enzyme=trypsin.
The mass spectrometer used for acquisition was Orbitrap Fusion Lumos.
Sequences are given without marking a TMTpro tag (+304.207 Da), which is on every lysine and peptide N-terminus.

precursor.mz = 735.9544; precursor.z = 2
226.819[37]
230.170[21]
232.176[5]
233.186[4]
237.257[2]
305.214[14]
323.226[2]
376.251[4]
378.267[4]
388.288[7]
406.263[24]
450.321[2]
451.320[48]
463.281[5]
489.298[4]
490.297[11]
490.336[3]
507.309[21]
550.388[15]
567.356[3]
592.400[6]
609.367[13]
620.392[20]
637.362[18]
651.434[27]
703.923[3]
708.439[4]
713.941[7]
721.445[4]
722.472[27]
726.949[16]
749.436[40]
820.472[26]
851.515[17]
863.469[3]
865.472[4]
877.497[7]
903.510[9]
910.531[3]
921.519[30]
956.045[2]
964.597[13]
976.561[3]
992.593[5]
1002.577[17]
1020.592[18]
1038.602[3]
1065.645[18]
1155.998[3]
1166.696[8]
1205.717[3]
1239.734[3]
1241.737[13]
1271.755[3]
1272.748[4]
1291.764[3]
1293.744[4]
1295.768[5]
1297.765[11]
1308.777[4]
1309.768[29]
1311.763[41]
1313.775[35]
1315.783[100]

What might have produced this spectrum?
TTLEATVK
Probability correct: 99%

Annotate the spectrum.
451.320 y1
749.436 b4
921.519 b6
722.472 y4
651.434 y3
820.472 b5
406.263 b1
507.309 b2
620.392 b3
1020.592 b7
1065.645 y7
851.515 y5
1002.577 b7-H2O
726.949 parent-H2O^2
550.388 y2
305.214 intact tag
964.597 y6
903.510 b6-H2O
592.400 a3
992.593 a7
489.298 b2-H2O
378.267 a1
721.445 a4